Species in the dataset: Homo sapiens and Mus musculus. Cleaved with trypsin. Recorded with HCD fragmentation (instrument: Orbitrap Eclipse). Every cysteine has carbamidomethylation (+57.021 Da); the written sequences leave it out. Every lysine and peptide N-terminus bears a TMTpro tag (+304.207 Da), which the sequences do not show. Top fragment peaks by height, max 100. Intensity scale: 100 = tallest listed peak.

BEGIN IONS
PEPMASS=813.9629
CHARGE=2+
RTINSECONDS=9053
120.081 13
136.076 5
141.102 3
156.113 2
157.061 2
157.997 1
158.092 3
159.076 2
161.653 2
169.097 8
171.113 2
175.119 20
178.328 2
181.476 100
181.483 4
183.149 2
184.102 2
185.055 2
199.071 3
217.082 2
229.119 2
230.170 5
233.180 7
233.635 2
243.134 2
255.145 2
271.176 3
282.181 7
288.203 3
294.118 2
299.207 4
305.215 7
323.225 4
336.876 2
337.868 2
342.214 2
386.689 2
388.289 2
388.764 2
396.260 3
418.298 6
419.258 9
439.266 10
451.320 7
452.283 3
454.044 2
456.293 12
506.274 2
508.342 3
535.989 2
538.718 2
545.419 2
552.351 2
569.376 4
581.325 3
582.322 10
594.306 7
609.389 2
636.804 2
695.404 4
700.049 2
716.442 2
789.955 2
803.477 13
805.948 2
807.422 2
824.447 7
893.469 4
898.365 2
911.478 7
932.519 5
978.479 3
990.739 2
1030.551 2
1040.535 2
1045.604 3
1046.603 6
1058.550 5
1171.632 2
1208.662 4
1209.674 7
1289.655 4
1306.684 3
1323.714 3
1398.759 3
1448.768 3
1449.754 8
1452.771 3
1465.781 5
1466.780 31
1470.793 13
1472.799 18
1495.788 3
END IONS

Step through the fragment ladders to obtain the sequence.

The 2+ precursor ion, m/z 813.9629, has neutral mass 1625.911 Da.

Starting from water plus a proton (19.018), the y series reads from the C-terminus:
y1 175.119: +156.101 = R
y2 288.203: +113.084 = L/I
y4 456.293: +168.090 = a gap, perhaps A + P
y5 569.376: +113.083 = L/I
y6 716.442: +147.066 = F
y7 803.477: +87.035 = S
y8 932.519: +129.042 = E
y9 1045.604: +113.085 = L/I
y10 1208.662: +163.058 = Y
From the last y ion to the whole peptide (MH+): 418.26 = N with the terminal +304.21

b ladder, starting at 1.007 for a proton, read from the N-terminus:
b1 419.258: +418.251 = N with the terminal +304.21
b2 582.322: +163.064 = Y
b3 695.404: +113.082 = L/I
b4 824.447: +129.043 = E
b5 911.478: +87.031 = S
b6 1058.550: +147.072 = F
b7 1171.632: +113.082 = L/I

Reading, N- to C-terminus: NYLESFL<168.090>LR (unresolved stretches are given as masses). L is written for L/I.

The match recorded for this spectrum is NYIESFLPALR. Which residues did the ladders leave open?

168.090: PA, 168.090 by calculation
Whole peptide: calculated 1625.910 Da, measured 1625.911.

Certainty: secure
Assignments: imm F (120.08), imm Y (136.08), y1-NH3+ (158.09), y1+ (175.12), y2-NH3+ (271.18), int(LPA) (282.18), y2+ (288.20), tag ion (305.22), y3-NH3+ (342.21), b1+ (419.26), y4-NH3+ (439.27), y4+ (456.29), y5-NH3+ (552.35), y5+ (569.38), b2+ (582.32), b3+ (695.40), y6+ (716.44), y7+ (803.48), b4-NH3+ (807.42), b4+ (824.45), b5-H2O+ (893.47), b5+ (911.48), y8+ (932.52), a6+ (1030.55), b6-H2O+ (1040.54), y9+ (1045.60), b6+ (1058.55), b7+ (1171.63), y10+ (1208.66)